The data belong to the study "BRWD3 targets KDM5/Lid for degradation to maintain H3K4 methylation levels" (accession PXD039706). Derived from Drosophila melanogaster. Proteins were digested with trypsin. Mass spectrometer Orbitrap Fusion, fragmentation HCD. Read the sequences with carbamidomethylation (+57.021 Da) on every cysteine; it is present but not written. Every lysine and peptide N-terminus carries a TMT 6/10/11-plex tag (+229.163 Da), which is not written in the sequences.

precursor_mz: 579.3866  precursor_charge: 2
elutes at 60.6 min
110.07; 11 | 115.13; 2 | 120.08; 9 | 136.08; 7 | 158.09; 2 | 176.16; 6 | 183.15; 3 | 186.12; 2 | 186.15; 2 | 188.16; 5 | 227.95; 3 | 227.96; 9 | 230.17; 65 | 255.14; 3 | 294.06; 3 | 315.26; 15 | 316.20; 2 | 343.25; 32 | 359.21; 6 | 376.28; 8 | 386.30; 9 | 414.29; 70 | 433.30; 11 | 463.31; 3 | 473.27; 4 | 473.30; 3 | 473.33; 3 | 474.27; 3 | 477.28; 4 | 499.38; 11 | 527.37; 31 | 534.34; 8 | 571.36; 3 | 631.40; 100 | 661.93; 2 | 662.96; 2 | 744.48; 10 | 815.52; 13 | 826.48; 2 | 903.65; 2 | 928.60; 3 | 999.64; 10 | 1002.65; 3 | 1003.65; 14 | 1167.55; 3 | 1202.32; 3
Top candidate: LAIPTGK (very high)
Mods: only the fixed ones
Mass error: +0.1 ppm
Matched intensity: 73%
Bonds covered: 6 of 6
Source protein: Spindle assembly abnormal protein 6 homolog (Sas-6, Q9VAC8)
Residues: 462-468
Observed mass: 1156.759 Da
Labelled peaks: tag ion 230.17 | a(1) 315.26 | y(4)^2 316.20 | b(1) 343.25 | y(1) 376.28 | a(2) 386.30 | b(2) 414.29 | y(2) 433.30 | a(3) 499.38 | b(3) 527.37 | y(3) 534.34 | y(4) 631.40 | y(5) 744.48 | y(6) 815.52